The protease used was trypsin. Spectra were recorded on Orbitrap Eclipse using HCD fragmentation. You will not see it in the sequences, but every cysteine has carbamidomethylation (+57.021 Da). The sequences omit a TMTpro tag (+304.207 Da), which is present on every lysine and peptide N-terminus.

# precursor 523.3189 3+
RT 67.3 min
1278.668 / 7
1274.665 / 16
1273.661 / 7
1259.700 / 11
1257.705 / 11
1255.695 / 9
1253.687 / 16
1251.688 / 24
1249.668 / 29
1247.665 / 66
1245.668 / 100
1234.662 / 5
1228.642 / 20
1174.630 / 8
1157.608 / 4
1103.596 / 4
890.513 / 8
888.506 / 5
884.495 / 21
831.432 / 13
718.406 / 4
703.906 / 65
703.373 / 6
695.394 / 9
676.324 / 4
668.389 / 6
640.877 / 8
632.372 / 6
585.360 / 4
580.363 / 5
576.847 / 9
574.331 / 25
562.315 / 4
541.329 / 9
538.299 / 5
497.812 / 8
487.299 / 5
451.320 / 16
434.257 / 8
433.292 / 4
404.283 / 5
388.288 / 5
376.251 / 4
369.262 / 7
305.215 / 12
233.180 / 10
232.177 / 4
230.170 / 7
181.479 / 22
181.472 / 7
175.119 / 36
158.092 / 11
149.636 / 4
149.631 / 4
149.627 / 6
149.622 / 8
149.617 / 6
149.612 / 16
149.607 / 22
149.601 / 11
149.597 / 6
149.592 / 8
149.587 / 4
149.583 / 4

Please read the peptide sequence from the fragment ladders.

A precursor at m/z 523.3189 with charge 3+ means a neutral mass of 1566.935 Da.

y ladder from the C-terminus, baseline water + proton = 19.018:
y1 175.119: +156.101 = R
y 487.299: +312.180 = a gap (residues unknown)
y 574.331: +87.032 = S
y 703.373: +129.042 = E
y 831.432: +128.059 = Q
From the final y ion to the full peptide (MH+): 736.51 = K(+304.21) with the terminal +304.21

What the steps support is KQES[gap 312.180]R; they leave the rest open.

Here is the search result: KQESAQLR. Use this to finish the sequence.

312.180 = AQL (calculated 312.180)
Peptide mass: 1566.934 Da (calculated).

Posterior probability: 99%
Ions assigned: 158.092 y1-NH3 | 175.119 y1 | 305.215 cleaved tag | 369.262 b1²⁺ | 433.292 b2²⁺ | 487.299 y4 | 497.812 b3²⁺ | 541.329 b4²⁺ | 574.331 y5 | 576.847 b5²⁺ | 640.877 b6²⁺ | 703.373 y6 | 831.432 y7